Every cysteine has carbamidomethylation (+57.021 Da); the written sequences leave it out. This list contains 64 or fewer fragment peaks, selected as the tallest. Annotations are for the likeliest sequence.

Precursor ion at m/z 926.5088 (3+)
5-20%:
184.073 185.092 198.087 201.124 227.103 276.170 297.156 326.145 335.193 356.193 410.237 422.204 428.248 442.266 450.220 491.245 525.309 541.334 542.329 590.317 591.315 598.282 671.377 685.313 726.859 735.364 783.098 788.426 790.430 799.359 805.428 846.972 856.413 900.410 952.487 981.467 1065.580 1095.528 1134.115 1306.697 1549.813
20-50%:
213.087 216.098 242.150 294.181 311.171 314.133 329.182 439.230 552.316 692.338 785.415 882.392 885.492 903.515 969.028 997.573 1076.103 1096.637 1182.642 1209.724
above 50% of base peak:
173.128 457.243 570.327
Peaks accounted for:
* 294.181 = y2 +FK
* 671.377 = y5 +TIY
* 785.415 = y6 +N
* 997.573 = y8 +LV
* 1096.637 = y9 +V
* 1209.724 = y10 +L
* 242.150 = b2 +IQ
* 356.193 = b3 +N
* 457.243 = b4 +T
* 570.327 = b5 +L
* 276.170 = y2-H2O
* 439.230 = b4-H2O
* 552.316 = b5-H2O
* 542.329 = a5
* 311.171 = internal NTL-H2O
* 329.182 = internal NTL
* 428.248 = internal NTVL
* 598.282 = internal PEGSLN
Proposed peptide: IQNTLPEGSLNSNTVLVLVNTIYFK (confidence 0.90)
PTMs: none | Precursor error: +1.3 ppm | Explained intensity: 44% | Cleavages seen: 10 of 24 | Source protein: Antithrombin-III (LOC106613587, A0A1S3T4H3) | Position in protein: 217-241 | Order taken from the database: I1-Q2, P6-V15, L18-V19, T21-Y23, F24-K25

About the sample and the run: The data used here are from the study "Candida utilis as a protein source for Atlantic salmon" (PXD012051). Source species: Salmo salar. Sample details: material: blood plasma. Peptides were generated by digestion with trypsin. The instrument was Q Exactive.